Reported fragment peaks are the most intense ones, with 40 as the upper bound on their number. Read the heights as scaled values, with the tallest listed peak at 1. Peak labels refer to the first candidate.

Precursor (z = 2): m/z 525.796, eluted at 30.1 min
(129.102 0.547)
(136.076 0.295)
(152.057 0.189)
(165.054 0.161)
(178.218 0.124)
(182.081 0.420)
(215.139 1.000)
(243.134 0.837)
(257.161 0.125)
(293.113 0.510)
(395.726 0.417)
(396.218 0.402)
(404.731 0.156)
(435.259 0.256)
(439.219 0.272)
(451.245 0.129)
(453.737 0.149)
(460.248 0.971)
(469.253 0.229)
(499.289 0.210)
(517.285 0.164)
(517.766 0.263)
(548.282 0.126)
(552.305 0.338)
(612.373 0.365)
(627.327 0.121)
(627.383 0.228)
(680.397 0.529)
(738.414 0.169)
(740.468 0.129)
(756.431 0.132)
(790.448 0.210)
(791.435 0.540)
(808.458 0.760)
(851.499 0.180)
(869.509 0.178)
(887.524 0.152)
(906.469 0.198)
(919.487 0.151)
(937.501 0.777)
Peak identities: 182.081 [y1 +Y], 439.219 [y3 +KE], 552.305 [y4 +I], 680.397 [y5 +K], 808.458 [y6 +Q], 404.731 [y6++], 937.501 [y7 +E], 469.253 [y7++], 243.134 [b2 +IE], 499.289 [b4 +QK], 612.373 [b5 +I], 740.468 [b6 +K], 869.509 [b7 +E], 435.259 [b7++], 293.113 [y2-H2O], 790.448 [y6-H2O], 791.435 [y6-NH3], 395.726 [y6-H2O++], 396.218 [y6-NH3++], 919.487 [y7-H2O], 460.248 [y7-H2O++], 851.499 [b7-H2O], 215.139 [a2], 517.285 [precursor-NH3++], 257.161 [internal QK], 136.076 [Imm-Y]
Plausible peptides:
1. IEQKIKEY - almost certain
Modifications: none
Formula: C48H79N11O15
Calculated mass: 1049.5757 Da
Intensity explained: 79%
Bonds covered: 7 of 7
Precursor neutral mass: 1049.577 Da
Residues whose order the peaks leave open: none

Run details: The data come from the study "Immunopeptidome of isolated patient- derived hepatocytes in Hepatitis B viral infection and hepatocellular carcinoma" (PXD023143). The sample was prepared from Homo sapiens. Experimental condition: extract: HLA-I bound peptides (immunoprecipitation). Digestion: none; peptides measured without protease treatment. For these measurements the instrument was Orbitrap Fusion Lumos and fragmentation was done by HCD.